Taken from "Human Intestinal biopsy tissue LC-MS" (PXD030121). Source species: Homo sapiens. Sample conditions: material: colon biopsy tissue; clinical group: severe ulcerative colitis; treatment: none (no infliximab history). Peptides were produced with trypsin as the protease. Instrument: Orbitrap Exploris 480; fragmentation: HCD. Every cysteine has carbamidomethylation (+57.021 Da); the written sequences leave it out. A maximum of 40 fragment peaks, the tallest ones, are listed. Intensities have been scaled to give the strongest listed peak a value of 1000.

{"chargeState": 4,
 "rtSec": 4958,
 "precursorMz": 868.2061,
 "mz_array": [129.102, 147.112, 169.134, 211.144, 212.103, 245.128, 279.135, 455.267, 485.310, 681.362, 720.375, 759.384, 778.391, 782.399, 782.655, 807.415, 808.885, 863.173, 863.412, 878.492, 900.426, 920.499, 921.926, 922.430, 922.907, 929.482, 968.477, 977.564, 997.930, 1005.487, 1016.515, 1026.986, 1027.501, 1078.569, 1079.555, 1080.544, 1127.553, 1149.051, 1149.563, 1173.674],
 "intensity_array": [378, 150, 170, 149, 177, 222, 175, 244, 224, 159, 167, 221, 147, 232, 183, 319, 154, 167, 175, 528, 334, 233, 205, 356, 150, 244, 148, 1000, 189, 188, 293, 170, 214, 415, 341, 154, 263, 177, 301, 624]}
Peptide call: AVVHGILMGVPVPFPIPEPDGCK[+43.0058]SGINCPIQK
Chance of being right: 0.40
Precursor neutral mass: 3468.795 Da
Annotation: 129.102 y1-H2O, 147.112 y1, 455.267 int(PFPI), 485.310 y4, 681.362 int(PFPIPE), 759.384 y6, 808.885 y14++, 878.492 b9, 921.926 y16++, 922.430 y16++ 13C, 929.482 y8, 977.564 b10, 1016.515 y9, 1026.986 y18++, 1149.051 y20++, 1149.563 y20++ 13C, 1173.674 b12